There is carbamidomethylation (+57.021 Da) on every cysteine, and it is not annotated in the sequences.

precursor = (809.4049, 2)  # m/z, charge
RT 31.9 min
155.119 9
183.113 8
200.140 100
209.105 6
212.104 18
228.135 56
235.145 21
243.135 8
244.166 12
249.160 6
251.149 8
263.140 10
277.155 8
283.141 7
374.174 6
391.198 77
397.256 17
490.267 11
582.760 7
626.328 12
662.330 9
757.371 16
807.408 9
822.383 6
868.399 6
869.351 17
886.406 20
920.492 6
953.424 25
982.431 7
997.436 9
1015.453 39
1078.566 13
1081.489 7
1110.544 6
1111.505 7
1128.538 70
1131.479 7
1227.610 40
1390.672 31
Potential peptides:
- NLYVLEEMNDHIK (confidence 0.99)
Molecular formula: C71H112N18O23S
Mass error: +5.2 ppm
Share of listed intensity explained: 76%
Backbone bonds with an ion: 8 of 12
Neutral mass: 1616.795 Da
Order not shown by the fragments: N1-L2, N9-D10, H11-K13
Peak labels: {"397.256": "y_3", "626.328": "y_5", "757.371": "y_6", "886.406": "y_7", "1015.453": "y_8", "1128.538": "y_9", "1227.610": "y_10", "1390.672": "y_11", "228.135": "b_2", "391.198": "b_3", "490.267": "b_4", "868.399": "y_7-H2O", "997.436": "y_8-H2O", "1111.505": "y_9-NH3", "374.174": "b_3-NH3", "200.140": "a_2", "235.145": "internal-YV-CO", "243.135": "internal-LE", "249.160": "internal-LY-CO", "251.149": "internal-HI", "263.140": "internal-YV", "277.155": "internal-LY"}

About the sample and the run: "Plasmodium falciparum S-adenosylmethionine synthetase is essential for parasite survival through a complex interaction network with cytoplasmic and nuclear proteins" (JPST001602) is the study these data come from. Sample conditions: organism: Plasmodium falciparum; strain: NF54; extract: streptavidin pull-down of biotinylated proteins; method: nanoLC-MS/MS Orbitrap Exploris 480 DDA positive mode. Enzyme used for proteolysis: trypsin. Fragmentation mode: HCD.